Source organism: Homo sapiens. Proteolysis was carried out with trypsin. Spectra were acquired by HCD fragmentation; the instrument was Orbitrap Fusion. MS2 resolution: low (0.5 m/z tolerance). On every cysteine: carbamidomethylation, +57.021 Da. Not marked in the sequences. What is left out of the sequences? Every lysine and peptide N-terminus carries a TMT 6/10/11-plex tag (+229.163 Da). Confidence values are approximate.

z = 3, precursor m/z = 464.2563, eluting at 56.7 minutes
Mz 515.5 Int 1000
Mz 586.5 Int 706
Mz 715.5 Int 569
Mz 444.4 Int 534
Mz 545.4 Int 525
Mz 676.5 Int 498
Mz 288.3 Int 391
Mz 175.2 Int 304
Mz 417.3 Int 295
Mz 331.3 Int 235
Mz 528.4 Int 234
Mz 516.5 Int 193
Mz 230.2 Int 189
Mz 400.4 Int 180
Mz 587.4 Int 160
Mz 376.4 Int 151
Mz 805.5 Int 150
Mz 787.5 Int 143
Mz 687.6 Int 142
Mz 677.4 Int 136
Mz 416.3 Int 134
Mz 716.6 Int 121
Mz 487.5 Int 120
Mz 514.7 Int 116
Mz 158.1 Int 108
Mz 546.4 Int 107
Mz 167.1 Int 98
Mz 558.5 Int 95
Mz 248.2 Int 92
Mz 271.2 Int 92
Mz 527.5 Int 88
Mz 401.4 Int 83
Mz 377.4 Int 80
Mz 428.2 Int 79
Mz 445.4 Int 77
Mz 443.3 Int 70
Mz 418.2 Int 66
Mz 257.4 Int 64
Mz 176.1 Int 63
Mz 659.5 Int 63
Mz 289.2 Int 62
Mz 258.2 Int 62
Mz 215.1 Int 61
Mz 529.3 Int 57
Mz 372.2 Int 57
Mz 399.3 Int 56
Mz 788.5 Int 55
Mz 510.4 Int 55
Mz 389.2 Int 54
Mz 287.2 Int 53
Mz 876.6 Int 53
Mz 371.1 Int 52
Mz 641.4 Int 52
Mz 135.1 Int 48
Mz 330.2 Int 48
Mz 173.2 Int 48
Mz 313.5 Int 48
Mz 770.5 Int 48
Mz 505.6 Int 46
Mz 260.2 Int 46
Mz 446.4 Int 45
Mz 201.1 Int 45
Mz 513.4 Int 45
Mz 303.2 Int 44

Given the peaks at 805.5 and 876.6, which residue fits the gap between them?
They sit 71.1 apart, and that matches alanine (A) (residue mass 71.0).

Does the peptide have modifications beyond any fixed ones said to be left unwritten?
Nope.

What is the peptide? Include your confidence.
TLAAEMQELR
Match confidence: 99%

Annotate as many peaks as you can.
{"175.2": "y(1)+", "271.2": "y(2)-NH3+", "288.3": "y(2)+", "331.3": "b(1)+", "399.3": "y(3)-H2O+", "400.4": "y(3)-NH3+", "416.3": "a(2)+", "417.3": "y(3)+", "418.2": "y(3)+ iso1", "444.4": "b(2)+", "445.4": "b(2)+ iso1", "487.5": "a(3)+", "515.5": "b(3)+", "516.5": "b(3)+ iso1", "528.4": "y(4)-NH3+", "529.3": "y(4)-NH3+ iso1", "545.4": "y(4)+", "546.4": "y(4)+ iso1", "558.5": "a(4)+", "586.5": "b(4)+", "587.4": "b(4)+ iso1", "676.5": "y(5)+", "677.4": "y(5)+ iso1", "715.5": "b(5)+", "716.6": "b(5)+ iso1", "805.5": "y(6)+", "876.6": "y(7)+"}

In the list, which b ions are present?
b1, b2, b3, b4 and b5.